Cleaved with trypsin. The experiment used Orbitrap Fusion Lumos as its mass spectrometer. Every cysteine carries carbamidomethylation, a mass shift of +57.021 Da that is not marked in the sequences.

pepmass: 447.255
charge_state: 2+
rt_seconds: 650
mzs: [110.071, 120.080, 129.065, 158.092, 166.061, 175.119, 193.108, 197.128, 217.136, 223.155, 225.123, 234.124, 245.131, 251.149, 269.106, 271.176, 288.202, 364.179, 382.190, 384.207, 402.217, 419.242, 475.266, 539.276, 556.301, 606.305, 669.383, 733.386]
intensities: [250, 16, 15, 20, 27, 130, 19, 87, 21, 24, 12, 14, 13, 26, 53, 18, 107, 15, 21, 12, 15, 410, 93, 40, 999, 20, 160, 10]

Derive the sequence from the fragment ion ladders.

The precursor's neutral mass is 892.495 Da, given m/z 447.255 and charge 2+.

y ladder, read from the C-terminal end, beginning with water plus a proton (19.018):
y1 175.119: +156.101 = R
y2 288.202: +113.083 = L/I
y3 419.242: +131.040 = M
y4 556.301: +137.059 = H
y5 669.383: +113.082 = L/I
Delta (MH+ - last y): 224.12 = residues not identified by this step

The b ions, taken from the N-terminus, build up from a proton (1.007):
b ion 225.123: +224.116 = residues not identified by this step
b ion 475.266: +250.143 = a gap that fits H + L/I (order open)
b ion 606.305: +131.039 = M
Beyond the last b ion, up to the whole peptide (MH+, less water): 269.19 = a gap that fits L/I + R (order open)

The steps fix [224.116 Da]LHMLR, where a mass stands for residues that they leave open. Any L could be I.

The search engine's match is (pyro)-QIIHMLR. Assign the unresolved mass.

(pyro)-QI accounts for the 224.116 gap (calc. 224.116).
Calculated mass 892.495 Da; observed 892.495 Da.

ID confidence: 0.99
Peaks accounted for: 110.071: H immonium, 158.092: y(1)-NH3, 175.119: y(1), 197.128: a(2), 217.136: internal-ML-CO, 223.155: internal-IH-CO, 225.123: b(2), 245.131: internal-ML, 251.149: internal-IH, 269.106: internal-HM, 271.176: y(2)-NH3, 288.202: y(2), 382.190: internal-IHM, 402.217: y(3)-NH3, 419.242: y(3), 475.266: b(4), 539.276: y(4)-NH3, 556.301: y(4), 606.305: b(5), 669.383: y(5)